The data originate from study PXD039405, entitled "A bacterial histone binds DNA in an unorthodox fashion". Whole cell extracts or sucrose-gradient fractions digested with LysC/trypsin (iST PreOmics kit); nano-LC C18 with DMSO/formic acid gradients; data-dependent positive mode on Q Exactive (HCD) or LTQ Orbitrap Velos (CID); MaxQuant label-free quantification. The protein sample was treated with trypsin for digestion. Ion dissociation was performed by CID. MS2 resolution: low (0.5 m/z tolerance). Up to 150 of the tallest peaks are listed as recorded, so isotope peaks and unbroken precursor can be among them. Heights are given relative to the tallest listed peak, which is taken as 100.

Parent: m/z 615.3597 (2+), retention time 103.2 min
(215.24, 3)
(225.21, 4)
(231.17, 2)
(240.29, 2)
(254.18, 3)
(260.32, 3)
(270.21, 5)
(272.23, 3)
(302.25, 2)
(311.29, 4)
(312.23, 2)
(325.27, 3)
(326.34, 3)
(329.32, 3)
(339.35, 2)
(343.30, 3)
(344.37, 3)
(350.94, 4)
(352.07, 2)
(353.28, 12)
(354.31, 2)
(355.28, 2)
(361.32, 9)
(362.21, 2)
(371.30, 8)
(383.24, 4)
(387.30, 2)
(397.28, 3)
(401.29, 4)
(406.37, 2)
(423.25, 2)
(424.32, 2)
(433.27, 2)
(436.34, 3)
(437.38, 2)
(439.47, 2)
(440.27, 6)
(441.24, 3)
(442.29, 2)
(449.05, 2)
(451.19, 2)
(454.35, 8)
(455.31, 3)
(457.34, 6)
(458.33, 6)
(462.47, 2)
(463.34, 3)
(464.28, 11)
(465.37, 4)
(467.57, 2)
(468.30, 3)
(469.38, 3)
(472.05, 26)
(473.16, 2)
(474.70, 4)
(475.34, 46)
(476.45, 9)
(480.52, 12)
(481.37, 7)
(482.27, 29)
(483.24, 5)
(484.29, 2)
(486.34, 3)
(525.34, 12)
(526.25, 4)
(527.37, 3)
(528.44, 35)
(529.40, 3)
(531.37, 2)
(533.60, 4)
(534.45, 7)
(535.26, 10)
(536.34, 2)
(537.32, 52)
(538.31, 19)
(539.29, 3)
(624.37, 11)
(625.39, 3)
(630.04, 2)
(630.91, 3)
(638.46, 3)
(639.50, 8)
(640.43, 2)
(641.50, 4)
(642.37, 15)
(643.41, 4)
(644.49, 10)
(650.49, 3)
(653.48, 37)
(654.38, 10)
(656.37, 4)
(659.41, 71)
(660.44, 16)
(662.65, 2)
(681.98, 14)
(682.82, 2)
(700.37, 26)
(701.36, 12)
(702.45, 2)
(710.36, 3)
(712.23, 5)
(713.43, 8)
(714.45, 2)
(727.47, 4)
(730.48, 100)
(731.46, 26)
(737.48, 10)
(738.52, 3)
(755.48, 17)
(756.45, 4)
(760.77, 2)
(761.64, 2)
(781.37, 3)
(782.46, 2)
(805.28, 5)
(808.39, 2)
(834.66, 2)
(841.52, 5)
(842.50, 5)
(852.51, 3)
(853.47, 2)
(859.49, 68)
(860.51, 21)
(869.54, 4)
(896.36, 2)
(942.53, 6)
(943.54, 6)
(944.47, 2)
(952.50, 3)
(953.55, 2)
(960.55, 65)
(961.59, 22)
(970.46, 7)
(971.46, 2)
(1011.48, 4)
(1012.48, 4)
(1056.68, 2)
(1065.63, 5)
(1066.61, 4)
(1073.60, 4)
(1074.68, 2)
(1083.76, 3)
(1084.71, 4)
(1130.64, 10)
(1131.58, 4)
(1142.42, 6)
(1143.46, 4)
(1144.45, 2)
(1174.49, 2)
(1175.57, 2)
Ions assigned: y3 +TLK at 361.32; y4 +N at 475.34; y6 +AI at 659.41; y7 +A at 730.48; y8 +E at 859.49; y9 +T at 960.55; y10 +L at 1073.60; y10²⁺ at 537.32; y11 +G at 1130.64; b3 +VGL at 270.21; b4 +T at 371.30; b7 +EAA at 642.37; b8 +I at 755.48; b9 +N at 869.54; b10 +T at 970.46; y4-H2O at 457.34; y4-NH3 at 458.33; y7-NH3 at 713.43; y8-NH3 at 842.50; y10-H2O²⁺ at 528.44; b4-H2O at 353.28; b5-H2O at 482.27; b7-H2O at 624.37; b8-H2O at 737.48; b9-NH3 at 852.51; b10-H2O at 952.50; b11-H2O at 1065.63; b4-H2O+i at 354.31; y3+i at 362.21; y4+i at 476.45; b5-H2O+i at 483.24; b7-H2O+i at 625.39; b7+i at 643.41; y6+i at 660.44; y7-NH3+i at 714.45; y7+i at 731.46; b8-H2O+i at 738.52; b8+i at 756.45; b9-NH3+i at 853.47; y8+i at 860.51; y9+i at 961.59; b10+i at 971.46; y10+i at 1074.68; y11+i at 1131.58
Ranked matches:
1. VGLTEAAINTLK	almost certain, 99%
Modifications: none
Elemental formula: C54H96N14O18
Monoisotopic mass: 1228.7027 Da
Precursor error: +1.7 ppm
Matched intensity: 60%
Bond coverage: 10 of 11